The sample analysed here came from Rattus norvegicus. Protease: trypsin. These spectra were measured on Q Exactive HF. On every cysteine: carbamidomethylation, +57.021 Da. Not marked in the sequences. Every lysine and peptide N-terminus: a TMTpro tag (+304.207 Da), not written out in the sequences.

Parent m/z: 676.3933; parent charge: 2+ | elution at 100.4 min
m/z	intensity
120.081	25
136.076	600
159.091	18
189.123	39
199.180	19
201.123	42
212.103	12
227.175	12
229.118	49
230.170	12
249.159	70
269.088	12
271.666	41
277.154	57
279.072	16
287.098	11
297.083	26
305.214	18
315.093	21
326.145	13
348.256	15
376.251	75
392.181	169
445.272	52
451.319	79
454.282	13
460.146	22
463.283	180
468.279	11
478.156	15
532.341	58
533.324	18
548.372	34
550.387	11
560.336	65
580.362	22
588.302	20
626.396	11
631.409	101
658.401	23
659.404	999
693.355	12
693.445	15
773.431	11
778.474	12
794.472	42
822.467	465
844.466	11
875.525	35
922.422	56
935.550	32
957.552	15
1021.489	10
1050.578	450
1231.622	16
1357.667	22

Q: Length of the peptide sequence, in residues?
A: 10 amino acid residues.

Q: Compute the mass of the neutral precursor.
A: The neutral mass is 1350.772 Da, from (m/z − 1.00728) × 2.

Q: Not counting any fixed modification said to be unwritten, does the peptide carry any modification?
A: Modifications to report: none.

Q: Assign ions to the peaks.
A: 189.123 y2 +LG | 376.251 b1 +A | 463.283 b2 +S | 560.336 b3 +P | 659.404 b4 +V | 822.467 b5 +Y | 935.550 b6 +L | 1050.578 b7 +D | 445.272 b2-H2O | 348.256 a1 | 532.341 a3 | 631.409 a4 | 794.472 a5 | 199.180 IL-CO internal | 201.123 LD-CO internal | 227.175 IL internal | 229.118 LD internal | 249.159 YL-CO internal | 277.154 YL internal | 392.181 YLD internal | 588.302 PVYLD internal | 136.076 imm(Y) | 305.214 intact tag

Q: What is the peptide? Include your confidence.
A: ASPVYLDILG
P(correct): 0.99

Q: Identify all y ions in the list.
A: y2.

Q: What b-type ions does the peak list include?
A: b1, b2, b3, b4, b5, b6 and b7.

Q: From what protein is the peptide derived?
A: BDNF/NT-3 growth factors receptor (Ntrk2, Q63604), residues 812 to 821.

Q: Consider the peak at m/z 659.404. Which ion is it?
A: The peak at m/z 659.404 is the ion b4, which here means the first 4 residues (ASPV), charge 1+.